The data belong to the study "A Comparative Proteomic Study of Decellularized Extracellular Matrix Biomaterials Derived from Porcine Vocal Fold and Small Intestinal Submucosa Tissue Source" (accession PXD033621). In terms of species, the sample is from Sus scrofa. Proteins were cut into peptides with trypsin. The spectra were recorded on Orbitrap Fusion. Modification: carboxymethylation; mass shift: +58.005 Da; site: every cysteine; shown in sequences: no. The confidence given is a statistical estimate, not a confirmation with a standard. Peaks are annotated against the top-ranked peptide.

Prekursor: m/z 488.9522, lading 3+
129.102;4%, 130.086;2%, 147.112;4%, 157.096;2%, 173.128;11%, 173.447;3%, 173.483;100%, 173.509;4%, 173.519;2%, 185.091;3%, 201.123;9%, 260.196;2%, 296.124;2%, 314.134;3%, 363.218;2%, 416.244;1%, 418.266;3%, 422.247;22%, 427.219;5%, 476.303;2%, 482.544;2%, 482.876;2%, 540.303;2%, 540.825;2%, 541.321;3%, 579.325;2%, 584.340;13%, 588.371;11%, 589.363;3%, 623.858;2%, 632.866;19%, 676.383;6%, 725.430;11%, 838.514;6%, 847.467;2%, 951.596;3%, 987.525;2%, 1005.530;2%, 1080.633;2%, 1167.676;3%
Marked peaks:
mz,ion
147.112,y1 +K
260.196,y2 +L
418.266,y4 +AS
588.371,y6 +GI
725.430,y7 +H
363.218,y7²⁺
838.514,y8 +L
951.596,y9 +L
476.303,y9²⁺
1080.633,y10 +E
540.825,y10²⁺
1167.676,y11 +S
584.340,y11²⁺
632.866,y12²⁺ +P
422.247,y12³⁺
676.383,y13²⁺ +S
201.123,b2 +IS
129.102,y1-H2O
130.086,y1-NH3
623.858,y12-H2O²⁺
173.128,a2
296.124,int PSE-H2O
314.134,int PSE
427.219,int PSEL
540.303,int PSELL
Peptide matches:
1. ISPSELLHGIASLK, 99%
Modifications: none | Formula: C66H113N17O20 | Share of listed intensity explained: 53% | Backbone bonds with an ion: 11 of 13 | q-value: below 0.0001 | Measured neutral mass: 1463.835 Da